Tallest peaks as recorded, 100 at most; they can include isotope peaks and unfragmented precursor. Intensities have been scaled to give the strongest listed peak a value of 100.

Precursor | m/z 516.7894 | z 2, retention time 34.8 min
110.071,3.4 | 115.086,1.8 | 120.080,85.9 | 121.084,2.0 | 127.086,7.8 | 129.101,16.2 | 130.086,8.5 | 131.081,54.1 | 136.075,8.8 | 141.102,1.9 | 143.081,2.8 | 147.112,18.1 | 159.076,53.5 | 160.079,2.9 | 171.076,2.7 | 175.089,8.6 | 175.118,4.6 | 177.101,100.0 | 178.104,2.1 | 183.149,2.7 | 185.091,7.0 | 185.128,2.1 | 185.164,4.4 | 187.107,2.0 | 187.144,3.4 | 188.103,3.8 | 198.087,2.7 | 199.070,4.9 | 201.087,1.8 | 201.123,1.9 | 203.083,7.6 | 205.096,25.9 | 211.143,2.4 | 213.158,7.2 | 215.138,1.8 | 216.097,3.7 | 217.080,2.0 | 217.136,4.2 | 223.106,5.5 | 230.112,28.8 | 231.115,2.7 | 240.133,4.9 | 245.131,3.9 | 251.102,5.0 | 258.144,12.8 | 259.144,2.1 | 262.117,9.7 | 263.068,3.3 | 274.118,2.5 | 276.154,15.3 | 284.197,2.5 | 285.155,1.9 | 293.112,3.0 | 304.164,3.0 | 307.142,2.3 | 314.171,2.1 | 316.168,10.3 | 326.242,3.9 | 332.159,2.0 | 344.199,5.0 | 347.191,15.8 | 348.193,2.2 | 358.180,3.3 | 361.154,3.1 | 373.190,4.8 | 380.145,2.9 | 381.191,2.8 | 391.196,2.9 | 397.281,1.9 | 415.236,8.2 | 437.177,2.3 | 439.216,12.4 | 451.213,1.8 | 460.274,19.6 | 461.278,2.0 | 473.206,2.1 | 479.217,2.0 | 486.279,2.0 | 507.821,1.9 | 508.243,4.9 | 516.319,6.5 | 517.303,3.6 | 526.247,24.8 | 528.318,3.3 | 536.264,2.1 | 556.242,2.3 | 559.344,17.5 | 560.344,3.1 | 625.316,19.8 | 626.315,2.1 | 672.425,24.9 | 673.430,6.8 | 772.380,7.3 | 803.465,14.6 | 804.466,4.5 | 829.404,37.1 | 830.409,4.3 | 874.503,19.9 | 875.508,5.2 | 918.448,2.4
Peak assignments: 129.101 (y1-H2O), 130.086 (y1-NH3), 131.081 (a2), 147.112 (y1), 159.076 (b2), 160.079 (b2 isotope), 230.112 (b3), 231.115 (b3 isotope), 258.144 (y2-H2O), 259.144 (y2-H2O isotope), 274.118 (AAM internal), 276.154 (y2), 284.197 (VLA internal), 314.171 (LAE internal), 316.168 (AML internal), 326.242 (LVL internal), 344.199 (MLV internal), 347.191 (y3), 348.193 (y3 isotope), 361.154 (b4), 397.281 (LVLA internal), 415.236 (AMLV internal), 460.274 (y4), 461.278 (y4 isotope), 559.344 (y5), 560.344 (y5 isotope), 672.425 (y6), 673.430 (y6 isotope), 803.465 (y7), 804.466 (y7 isotope), 874.503 (y8), 875.508 (y8 isotope)
Possible peptides:
1. SAAMLVLAEK (0.99)
Modifications: none; Molecular formula: C45H81N11O14S; Calculated monoisotopic mass: 1031.5685 Da; Backbone bonds with an ion: 8 of 9; Protein's organism: Homo sapiens; Measured neutral mass: 1031.564 Da; Stretches of unproven order: S1-A2
Probable co-eluting peptide: GFGFVSYEK, 2+, precursor 517.25. Ions: 205.096 (b2), 262.117 (b3), 439.216 (y3), 526.247 (y4), 625.316 (y5), 772.380 (y6), 829.404 (y7)

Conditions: The sample was taken from Homo sapiens. Digest: trypsin. Recorded with HCD fragmentation (instrument: Orbitrap Exploris 480).